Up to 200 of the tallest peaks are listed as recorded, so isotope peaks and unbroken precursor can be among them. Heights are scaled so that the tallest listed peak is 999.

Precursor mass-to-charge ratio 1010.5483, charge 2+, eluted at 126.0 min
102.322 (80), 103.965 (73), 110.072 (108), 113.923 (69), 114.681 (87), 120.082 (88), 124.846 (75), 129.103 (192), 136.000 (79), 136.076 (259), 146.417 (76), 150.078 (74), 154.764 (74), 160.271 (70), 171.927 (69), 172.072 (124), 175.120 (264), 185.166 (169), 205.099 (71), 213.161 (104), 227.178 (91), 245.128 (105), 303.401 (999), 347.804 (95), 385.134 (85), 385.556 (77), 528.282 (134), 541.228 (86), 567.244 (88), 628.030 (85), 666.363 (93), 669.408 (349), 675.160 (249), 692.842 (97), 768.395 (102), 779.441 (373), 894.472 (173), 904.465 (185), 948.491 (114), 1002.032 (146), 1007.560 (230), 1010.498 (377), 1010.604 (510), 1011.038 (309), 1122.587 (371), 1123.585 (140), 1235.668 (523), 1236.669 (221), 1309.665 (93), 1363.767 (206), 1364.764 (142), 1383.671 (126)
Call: LVSNNEKLDLDLGSSLFR
Confidence in the match: 99%
Modifications: none
Chemical formula: C88H146N24O30
Precursor mass error: +9.1 ppm
Explained intensity: 40%
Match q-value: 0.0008
Neutral mass: 2019.082 Da
Order not shown by the fragments: L1-V2, S3-N5, G13-F17
Identified fragments: 1235.668 is y11, 779.441 is y7, 1122.587 is y10, 175.120 is y1, 1007.560 is y9, 1236.669 is y11 isotope, 1363.767 is y12, 904.465 is y16++, 894.472 is y8, 185.166 is a2, 1002.032 is p-NH3++, 1364.764 is y12 isotope, 1123.585 is y10 isotope, 528.282 is b5, 213.161 is b2, 768.395 is b7-NH3, 666.363 is y6, 120.082 is F immonium

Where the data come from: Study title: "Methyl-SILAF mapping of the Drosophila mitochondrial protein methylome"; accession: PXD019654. This sample is of Drosophila melanogaster origin. Protease for the digest: trypsin. Fragmentation = HCD.